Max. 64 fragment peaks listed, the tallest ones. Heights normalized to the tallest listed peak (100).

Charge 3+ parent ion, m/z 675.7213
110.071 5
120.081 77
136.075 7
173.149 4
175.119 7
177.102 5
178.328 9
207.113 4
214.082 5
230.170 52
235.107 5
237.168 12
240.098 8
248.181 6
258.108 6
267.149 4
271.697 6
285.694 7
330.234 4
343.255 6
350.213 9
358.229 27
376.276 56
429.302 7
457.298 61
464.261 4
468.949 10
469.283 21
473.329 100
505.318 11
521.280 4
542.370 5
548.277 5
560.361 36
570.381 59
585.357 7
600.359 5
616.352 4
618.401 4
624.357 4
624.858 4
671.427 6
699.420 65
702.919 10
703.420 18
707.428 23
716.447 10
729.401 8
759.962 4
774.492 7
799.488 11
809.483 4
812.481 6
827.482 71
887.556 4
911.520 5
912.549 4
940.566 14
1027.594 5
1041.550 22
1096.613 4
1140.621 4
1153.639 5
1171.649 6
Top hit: (tmt)-QVIEQLSSGFFSPK(tmt) [secure, 99%]
Bonds covered: 13 of 13 | Protein match: Glycogen phosphorylase, muscle form (PYGM, P11217) | Protein positions: 741-754 | Precursor neutral mass: 2024.142 Da
Peak labels: y1 at 376.276; y2 at 473.329; y2++ at 237.168; y3 at 560.361; y4 at 707.428; y6 at 911.520; b1 at 358.229; b2 at 457.298; b3 at 570.381; b4 at 699.420; b5 at 827.482; b6 at 940.566; b7 at 1027.594; b9 at 1171.649; b8-H2O at 1096.613; b9-H2O at 1153.639; a1 at 330.234; a2 at 429.302; a4 at 671.427; a5 at 799.488; internal FS-CO at 207.113; internal FS at 235.107; internal EQ-H2O at 240.098; internal EQ at 258.108; immonium F at 120.081; cleaved tag at 230.170

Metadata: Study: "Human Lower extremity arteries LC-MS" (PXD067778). The material is from Homo sapiens. Experimental condition: material: lower extremity artery. The protease used was trypsin. Mass spectrometer TripleTOF 5600, fragmentation HCD.